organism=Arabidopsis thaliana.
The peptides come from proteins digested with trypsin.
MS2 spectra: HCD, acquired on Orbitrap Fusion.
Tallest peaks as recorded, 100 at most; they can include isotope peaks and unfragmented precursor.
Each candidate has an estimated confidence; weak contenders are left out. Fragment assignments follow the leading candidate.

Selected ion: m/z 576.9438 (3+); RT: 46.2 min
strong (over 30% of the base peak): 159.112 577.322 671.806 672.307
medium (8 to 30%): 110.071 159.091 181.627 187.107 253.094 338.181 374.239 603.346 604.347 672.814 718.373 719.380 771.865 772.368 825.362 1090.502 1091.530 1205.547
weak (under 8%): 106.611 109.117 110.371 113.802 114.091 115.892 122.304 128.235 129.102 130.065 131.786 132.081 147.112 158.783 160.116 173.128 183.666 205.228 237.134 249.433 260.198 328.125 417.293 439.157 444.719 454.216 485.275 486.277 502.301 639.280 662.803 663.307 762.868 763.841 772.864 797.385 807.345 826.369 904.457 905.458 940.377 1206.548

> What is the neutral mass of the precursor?
The neutral mass is 1727.810 Da, from (m/z − 1.00728) × 3.

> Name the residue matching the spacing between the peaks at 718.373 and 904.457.
The residue matching the gap of 186.084 is tryptophan (W), residue mass 186.079.

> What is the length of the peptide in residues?
Peptide length = 16 residues.

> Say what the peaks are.
y1 147.112
y2 260.198
y3++ 159.112
y4 374.239
y5 502.301
y6 603.346
y7 718.373
y8 904.457
y10 1090.502
y11 1205.547
y12++ 671.806
y14++ 771.865
b2 187.107
b8 825.362
y1-H2O 129.102
y5-NH3 485.275
y12-H2O++ 662.803
y14-H2O++ 762.868
int VH 237.134
int HD 253.094
int TVH 338.181
int HDGE 439.157
imm H 110.071
imm W 159.091
y5-NH3 13C 486.277
y6 13C 604.347
y12-H2O++ 13C 663.307
y12++ 13C 672.307
y12++ 13C2 672.814
y7 13C 719.380
b8 13C 826.369
y8 13C 905.458
y11 13C 1206.548

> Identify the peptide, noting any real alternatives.
SVTVHDGEWDTQGGIK, probability 99%

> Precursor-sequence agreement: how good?
The error is -1.1 ppm relative to the theoretical m/z of 576.9444.